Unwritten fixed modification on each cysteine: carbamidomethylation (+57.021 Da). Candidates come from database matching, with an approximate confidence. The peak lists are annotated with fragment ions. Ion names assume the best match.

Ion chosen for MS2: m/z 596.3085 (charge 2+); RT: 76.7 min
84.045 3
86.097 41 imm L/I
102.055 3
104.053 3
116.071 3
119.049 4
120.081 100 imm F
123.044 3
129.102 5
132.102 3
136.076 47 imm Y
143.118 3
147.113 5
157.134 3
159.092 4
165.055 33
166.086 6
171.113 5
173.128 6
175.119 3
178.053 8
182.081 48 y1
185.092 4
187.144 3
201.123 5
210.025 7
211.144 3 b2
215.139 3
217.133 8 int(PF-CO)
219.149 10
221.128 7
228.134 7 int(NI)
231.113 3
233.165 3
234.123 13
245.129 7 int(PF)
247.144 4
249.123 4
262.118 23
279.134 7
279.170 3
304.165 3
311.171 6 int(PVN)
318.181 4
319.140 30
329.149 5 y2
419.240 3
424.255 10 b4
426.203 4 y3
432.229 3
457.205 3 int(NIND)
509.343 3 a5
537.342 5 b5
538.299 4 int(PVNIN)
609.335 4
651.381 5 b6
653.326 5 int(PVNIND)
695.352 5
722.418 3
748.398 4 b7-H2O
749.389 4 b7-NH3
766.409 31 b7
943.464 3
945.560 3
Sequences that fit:
1. LPVNINDPFY: almost certain, 99%
Molecular formula: C57H82N12O16
Monoisotopic mass: 1190.5972 Da
Error: +4.4 ppm
Intensity explained: 57%
Bonds covered: 7 of 9
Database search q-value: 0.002
Protein match: VWFA domain-containing protein (PLOB_00043972, A0ABN8PIT9)
Residues: 40-49
Species: Porites lobata
Specificity: one end was not made by the enzyme
Order not shown by the fragments: L1-P2, V3-N4

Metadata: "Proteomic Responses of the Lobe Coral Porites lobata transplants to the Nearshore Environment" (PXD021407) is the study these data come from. Organism: Porites lobata. Experimental condition: material: coral fragment; extract: host S9 post-mitochondrial protein fraction, tryptic digest. The digesting enzyme was trypsin. Spectra were recorded on Q Exactive using HCD fragmentation.